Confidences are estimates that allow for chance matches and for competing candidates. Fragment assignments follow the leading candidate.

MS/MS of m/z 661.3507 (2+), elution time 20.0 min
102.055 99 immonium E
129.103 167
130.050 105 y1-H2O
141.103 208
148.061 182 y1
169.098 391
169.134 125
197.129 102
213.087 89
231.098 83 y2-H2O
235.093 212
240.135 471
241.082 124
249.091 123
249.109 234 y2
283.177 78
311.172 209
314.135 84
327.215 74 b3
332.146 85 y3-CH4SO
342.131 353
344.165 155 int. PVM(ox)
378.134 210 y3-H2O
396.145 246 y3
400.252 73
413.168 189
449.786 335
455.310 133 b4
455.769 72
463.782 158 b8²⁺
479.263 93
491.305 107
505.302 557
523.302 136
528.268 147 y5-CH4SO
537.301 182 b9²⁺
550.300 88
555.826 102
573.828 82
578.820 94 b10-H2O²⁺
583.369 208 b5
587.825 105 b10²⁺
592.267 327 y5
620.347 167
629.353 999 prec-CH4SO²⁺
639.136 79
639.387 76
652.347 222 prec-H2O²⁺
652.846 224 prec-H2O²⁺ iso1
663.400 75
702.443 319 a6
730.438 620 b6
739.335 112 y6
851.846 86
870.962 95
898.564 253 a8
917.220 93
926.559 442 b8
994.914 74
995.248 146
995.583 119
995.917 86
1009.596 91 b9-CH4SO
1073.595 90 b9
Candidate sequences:
1) RVAKQFPVM(ox)TE, probability 0.99
Modifications: oxidation on M9 | Calculated mass: 1320.6860 Da | Precursor error: +0.6 ppm | Share of listed intensity explained: 52% | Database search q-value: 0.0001 | Protein: Acyl-CoA dehydrogenase family member 10 (ACAD10, Q6JQN1) | Position in protein: 130-140 | Residues the ladder does not order: R1-A3, P7-V8

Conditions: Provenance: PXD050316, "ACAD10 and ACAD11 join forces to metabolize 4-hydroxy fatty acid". The sample was prepared from Homo sapiens. Conditions of this sample: material: cell lysate affinity pull-down; extract: anti-HA pull-down. Cleavage enzyme: Glu-C. Fragment spectra were generated by HCD and measured on Orbitrap Fusion Lumos.